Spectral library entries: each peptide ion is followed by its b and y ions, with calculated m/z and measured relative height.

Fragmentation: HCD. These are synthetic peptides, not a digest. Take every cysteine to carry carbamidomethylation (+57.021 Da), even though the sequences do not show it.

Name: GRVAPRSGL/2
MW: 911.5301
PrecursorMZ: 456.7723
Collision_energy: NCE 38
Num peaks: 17
132.102 23 y1
189.123 29 y2
214.130 32 b2
241.148 6 b5++
265.158 3 y5++
276.155 6 y3
313.198 10 b3
319.198 32 b6++
362.714 6 b7++
384.235 74 b4
391.225 13 b8++
428.262 6 y8++
432.257 6 y4
481.288 3 b5
529.309 87 y5
600.346 94 y6
699.415 100 y7

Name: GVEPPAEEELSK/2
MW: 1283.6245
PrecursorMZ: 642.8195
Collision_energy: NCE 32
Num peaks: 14
147.113 3 y1
157.097 18 b2
234.145 4 y2
286.140 3 b3
347.229 2 y3
451.727 28 y8++
476.271 3 y4
500.253 100 y9++
605.314 5 y5
734.357 5 y6
805.394 9 y7
902.447 33 y8
999.499 43 y9
1128.542 3 y10

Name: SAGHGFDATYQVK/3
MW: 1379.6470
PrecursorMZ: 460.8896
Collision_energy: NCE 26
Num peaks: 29
147.113 14 y1
159.076 26 b2
216.098 1 b3
246.181 22 y2
269.155 8 y4++
279.127 2 b6++
319.679 19 y5++
336.640 22 b7++
353.157 6 b4
355.198 3 y6++
372.159 9 b8++
374.240 17 y3
410.178 6 b5
422.683 6 b9++
504.215 1 b10++
514.756 1 y9++
537.303 100 y4
557.247 14 b6
583.285 5 y10++
611.796 32 y11++
638.351 78 y5
647.315 18 y12++
672.274 53 b7
709.388 20 y6
743.311 44 b8
824.415 10 y7
844.358 8 b9
971.483 2 y8
1028.505 10 y9

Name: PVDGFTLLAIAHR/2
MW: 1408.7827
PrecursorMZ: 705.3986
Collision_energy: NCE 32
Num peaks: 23
175.119 28 y1
197.128 46 b2
312.155 43 b3
369.177 23 b4
383.215 32 y3
447.780 2 y8++
496.299 22 y4
516.245 19 b5
549.825 5 y10++
567.336 57 y5
607.338 11 y11++
617.293 7 b6
656.872 6 y12++
680.420 61 y6
730.377 8 b7
793.504 43 y7
843.461 5 b8
894.552 84 y8
914.498 5 b9
1041.620 18 y9
1098.619 41 b11
1213.669 100 y11
1312.737 17 y12

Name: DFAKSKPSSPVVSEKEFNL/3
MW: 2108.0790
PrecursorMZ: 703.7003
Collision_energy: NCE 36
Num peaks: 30
132.102 23 y1
246.145 21 y2
263.103 100 b2
334.140 29 b3
387.711 7 b7++
393.213 6 y3
462.235 12 b4
474.743 6 b9++
523.269 14 b10++
549.267 25 b5
572.803 17 b11++
581.311 11 y10++
622.338 13 b12++
650.351 23 y5
677.362 19 b6
730.375 7 b14++
774.414 6 b7
779.393 12 y6
794.422 5 b15++
858.944 13 b16++
861.446 7 b8
866.425 40 y7
888.481 5 y16++
932.478 7 b17++
948.479 30 b9
965.494 30 y8
1064.562 7 y9
1144.600 8 b11
1161.615 6 y10
1243.668 4 b12

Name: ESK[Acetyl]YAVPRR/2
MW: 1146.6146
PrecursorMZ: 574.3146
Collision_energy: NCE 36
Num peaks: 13
175.119 100 y1
217.082 5 b2
264.174 4 y4++
299.693 3 y5++
381.224 13 y6++
387.187 51 b3
428.273 52 y3
466.277 30 y7++
509.793 72 y8++
527.341 15 y4
598.378 44 y5
761.442 40 y6
973.510 18 b8

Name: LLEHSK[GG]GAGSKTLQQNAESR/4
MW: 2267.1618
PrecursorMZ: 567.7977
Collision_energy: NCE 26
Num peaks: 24
175.119 2 y1
227.175 15 b2
262.151 8 y2
391.194 12 y3
411.727 11 b6++
440.238 3 b7++
462.231 16 y4
475.756 8 b8++
564.972 3 b15+++
576.274 18 y5
592.638 7 y16+++
602.987 5 b16+++
626.666 5 b17+++
638.324 12 y17+++
659.839 28 y12++
681.339 100 y18+++
695.358 8 y13++
704.332 14 y6
718.896 3 b13++
719.033 81 y19+++
723.868 38 y14++
782.926 10 b14++
846.955 4 b15++
888.453 8 y16++

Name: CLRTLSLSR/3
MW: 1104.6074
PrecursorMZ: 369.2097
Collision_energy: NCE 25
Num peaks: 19
175.119 13 y1
188.121 3 y3++
215.615 3 b3++
231.637 5 y4++
262.151 41 y2
266.139 11 b4++
274.122 1 b2
322.681 3 b5++
366.197 5 b6++
375.235 38 y3
416.754 34 y7++
430.223 7 b3
462.267 100 y4
473.296 36 y8++
531.271 29 b4
575.351 7 y5
644.355 11 b5
676.399 2 y6
731.387 7 b6

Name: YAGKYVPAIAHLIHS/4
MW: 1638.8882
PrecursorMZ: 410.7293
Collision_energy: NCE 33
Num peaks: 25
106.050 11 y1
235.108 37 b2
235.142 46 y4++
243.109 100 y2
292.129 3 b3
303.672 32 y5++
320.187 28 y9+++
339.190 27 y6++
356.193 32 y3
395.732 23 y7++
420.224 38 b4
431.251 34 y8++
450.263 1 y12+++
469.277 37 y4
479.777 86 y9++
492.949 3 y14+++
529.311 6 y10++
583.287 38 b5
606.336 32 y5
677.373 42 y6
682.356 7 b6
790.457 17 y7
850.446 2 b8
861.494 16 y8
958.547 11 y9

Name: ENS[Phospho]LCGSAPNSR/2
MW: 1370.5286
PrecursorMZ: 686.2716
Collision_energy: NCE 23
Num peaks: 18
175.119 2 y1
244.093 7 b2
262.151 5 y2
411.091 4 b3
424.688 4 y8++
473.247 100 y4
524.175 3 b4
544.284 48 y5
564.729 2 y10++
621.750 4 y11++
631.316 16 y6
684.206 9 b5
688.337 89 y7
828.259 2 b7
848.368 73 y8
899.296 5 b8
961.452 7 y9
1128.450 8 y10

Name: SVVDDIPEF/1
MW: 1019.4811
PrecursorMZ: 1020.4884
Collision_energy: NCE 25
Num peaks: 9
187.108 4 b2
286.176 6 b3
295.129 1 y2
392.182 100 y3
401.203 4 b4
505.266 6 y4
516.230 46 b5
629.314 29 b6
726.367 1 b7

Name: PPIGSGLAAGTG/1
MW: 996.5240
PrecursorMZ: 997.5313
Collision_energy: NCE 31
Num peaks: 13
195.113 6 b2
308.197 54 b3
365.218 47 b4
452.250 39 b5
509.272 31 b6
622.356 96 b7
690.342 10 y9
693.393 100 b8
764.430 77 b9
803.426 10 y10
821.452 15 b10
900.479 44 y11
922.499 17 b11